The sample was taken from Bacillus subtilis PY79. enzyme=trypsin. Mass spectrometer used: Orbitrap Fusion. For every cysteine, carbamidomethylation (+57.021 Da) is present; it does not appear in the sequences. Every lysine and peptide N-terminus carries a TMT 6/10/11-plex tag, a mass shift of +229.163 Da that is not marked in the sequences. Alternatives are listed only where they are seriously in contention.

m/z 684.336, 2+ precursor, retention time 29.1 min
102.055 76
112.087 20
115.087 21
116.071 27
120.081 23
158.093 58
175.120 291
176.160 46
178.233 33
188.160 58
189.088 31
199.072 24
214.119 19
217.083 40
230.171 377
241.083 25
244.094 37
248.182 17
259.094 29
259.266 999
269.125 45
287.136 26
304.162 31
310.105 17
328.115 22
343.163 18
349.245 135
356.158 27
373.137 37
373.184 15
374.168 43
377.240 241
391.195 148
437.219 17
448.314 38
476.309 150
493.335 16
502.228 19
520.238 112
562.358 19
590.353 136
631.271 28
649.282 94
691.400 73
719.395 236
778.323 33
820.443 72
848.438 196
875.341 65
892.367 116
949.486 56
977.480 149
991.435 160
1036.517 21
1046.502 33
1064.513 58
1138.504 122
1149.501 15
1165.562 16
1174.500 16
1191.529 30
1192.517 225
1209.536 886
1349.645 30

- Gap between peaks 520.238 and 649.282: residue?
  The residue matching the gap of 129.044 is glutamate (E), residue mass 129.043.

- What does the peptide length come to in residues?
  Peptide length = 9 residues.

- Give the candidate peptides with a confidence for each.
  FVNEEESER (99%)

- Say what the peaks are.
  * 175.12 = y1
* 304.16 = y2
* 391.20 = y3
* 520.24 = y4
* 649.28 = y5
* 778.32 = y6
* 892.37 = y7
* 991.44 = y8
* 377.24 = b1
* 476.31 = b2
* 590.35 = b3
* 719.40 = b4
* 848.44 = b5
* 977.48 = b6
* 1064.51 = b7
* 158.09 = y1-NH3
* 287.14 = y2-NH3
* 373.18 = y3-H2O
* 374.17 = y3-NH3
* 502.23 = y4-H2O
* 631.27 = y5-H2O
* 875.34 = y7-NH3
* 1046.50 = b7-H2O
* 349.25 = a1
* 448.31 = a2
* 562.36 = a3
* 691.40 = a4
* 820.44 = a5
* 949.49 = a6
* 1036.52 = a7
* 189.09 = internal-ES-CO
* 199.07 = internal-ES-H2O
* 214.12 = internal-VN
* 217.08 = internal-ES
* 241.08 = internal-EE-H2O
* 244.09 = internal-NE
* 259.09 = internal-EE
* 343.16 = internal-VNE
* 373.14 = internal-NEE
* 102.06 = E immonium
* 112.09 = R-NH3 immonium
* 120.08 = F immonium
* 230.17 = tag ion